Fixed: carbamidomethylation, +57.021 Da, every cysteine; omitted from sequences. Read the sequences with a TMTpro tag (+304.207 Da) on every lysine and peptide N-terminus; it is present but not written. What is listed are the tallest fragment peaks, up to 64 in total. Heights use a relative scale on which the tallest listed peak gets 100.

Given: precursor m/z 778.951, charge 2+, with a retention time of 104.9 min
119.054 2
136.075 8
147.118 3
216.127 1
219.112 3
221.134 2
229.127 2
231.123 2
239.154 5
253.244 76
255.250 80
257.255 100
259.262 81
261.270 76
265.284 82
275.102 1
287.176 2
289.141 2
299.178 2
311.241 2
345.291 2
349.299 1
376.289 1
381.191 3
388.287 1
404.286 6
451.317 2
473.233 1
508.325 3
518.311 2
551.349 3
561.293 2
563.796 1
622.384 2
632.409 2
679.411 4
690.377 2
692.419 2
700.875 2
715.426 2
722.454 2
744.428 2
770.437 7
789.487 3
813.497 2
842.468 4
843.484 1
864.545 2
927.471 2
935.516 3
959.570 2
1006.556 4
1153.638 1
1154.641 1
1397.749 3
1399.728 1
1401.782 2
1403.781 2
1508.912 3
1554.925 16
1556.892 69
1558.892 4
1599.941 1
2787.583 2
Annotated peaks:
136.075: Imm-Y
376.289: a1
404.286: b1
451.317: y1
551.349: b2
622.384: b3
679.411: b4
715.426: y3
770.437: parent-NH3^2+
842.468: b5
935.516: y5
1006.556: y6
1153.638: y7
1154.641: y7 isotope
1556.892: parent
Sequences that fit: {"VFAGYYTK": 0.90}
PTMs: only the fixed ones | Elemental formula: C63[13C]14H115N11[15N]4O18 | Theoretical neutral mass: 1555.8896 Da | Intensity explained: 16% | Neutral mass: 1555.887 Da | Order not shown by the fragments: Y6-T7

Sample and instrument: Species sampled: Cricetulus griseus. Sample conditions: run type: fraction series; strain: CHO-K1 GS; material: cells; extract: tryptic peptides, high pH reversed-phase fraction; fraction: fraction 4. enzyme=trypsin. Mass spectrometer used: timsTOF Pro.